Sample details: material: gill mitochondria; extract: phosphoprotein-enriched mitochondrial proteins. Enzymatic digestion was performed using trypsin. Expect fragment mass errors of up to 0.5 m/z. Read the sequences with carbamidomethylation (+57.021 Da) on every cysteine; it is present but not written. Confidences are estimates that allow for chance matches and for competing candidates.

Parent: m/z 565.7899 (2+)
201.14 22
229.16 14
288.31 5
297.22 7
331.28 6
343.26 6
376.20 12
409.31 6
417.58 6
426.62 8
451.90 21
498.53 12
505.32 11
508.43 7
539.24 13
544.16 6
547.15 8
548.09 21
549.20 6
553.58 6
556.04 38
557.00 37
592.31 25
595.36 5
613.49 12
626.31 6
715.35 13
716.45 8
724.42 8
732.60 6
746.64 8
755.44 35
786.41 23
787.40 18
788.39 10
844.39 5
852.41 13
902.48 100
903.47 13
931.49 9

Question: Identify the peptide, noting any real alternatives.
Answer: DIFYSGSTLK (firm)

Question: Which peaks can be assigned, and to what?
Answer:
* 201.14 = a2
* 229.16 = b2
* 343.26 = y3-H2O
* 376.20 = b3
* 451.90 = y8^2+
* 505.32 = y5
* 508.43 = y9^2+
* 539.24 = b4
* 592.31 = y6
* 626.31 = b5
* 755.44 = y7
* 902.48 = y8
* 903.47 = y8 iso1

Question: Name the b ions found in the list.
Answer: b2, b3, b4 and b5.